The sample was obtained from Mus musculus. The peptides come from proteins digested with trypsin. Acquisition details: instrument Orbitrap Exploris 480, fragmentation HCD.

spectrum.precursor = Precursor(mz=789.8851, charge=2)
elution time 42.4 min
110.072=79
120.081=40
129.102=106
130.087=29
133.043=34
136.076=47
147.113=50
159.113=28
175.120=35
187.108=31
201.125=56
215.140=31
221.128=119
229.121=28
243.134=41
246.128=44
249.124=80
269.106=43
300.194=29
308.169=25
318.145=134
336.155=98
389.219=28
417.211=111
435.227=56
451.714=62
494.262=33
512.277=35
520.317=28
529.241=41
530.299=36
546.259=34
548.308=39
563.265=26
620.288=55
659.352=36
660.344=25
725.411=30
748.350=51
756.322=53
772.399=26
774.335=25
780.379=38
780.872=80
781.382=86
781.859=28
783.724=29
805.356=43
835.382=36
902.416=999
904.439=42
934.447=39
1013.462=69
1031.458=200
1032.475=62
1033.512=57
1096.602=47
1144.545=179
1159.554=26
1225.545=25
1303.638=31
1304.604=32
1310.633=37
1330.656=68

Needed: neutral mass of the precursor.
First m/z − 1.00728, then × 2: 1577.756 Da.

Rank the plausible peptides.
{"TFSVLEPGGAGGC[+57.0215]AQK": "99%"}

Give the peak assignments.
120.081  imm. F
129.102  y1-H2O
130.087  y1-NH3
133.043  imm. C(cam)
147.113  y1
159.113  int(SV-CO)
187.108  int(SV)
215.140  int(LE-CO)
221.128  a2
243.134  int(LE)
249.124  b2
300.194  int(SVL)
318.145  b3-H2O
336.155  b3
417.211  b4-H2O
435.227  b4
451.714  y10^2
520.317  a5
530.299  b5-H2O
548.308  b5
563.265  y5
620.288  y6
659.352  b6-H2O
748.350  y8
780.872  p-H2O^2
781.382  p-NH3^2
805.356  y9
902.416  y10
1013.462  y11-H2O
1031.458  y11
1144.545  y12
1304.604  b14
1330.656  y14

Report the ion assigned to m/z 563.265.
That's y5 at m/z 563.265, in other words the last 5 residues (GCAQK), charge 1+.

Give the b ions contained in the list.
b2, b3, b4, b5 and b14.

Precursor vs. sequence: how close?
The mass error is +3.1 ppm, as the calculated m/z is 789.8827.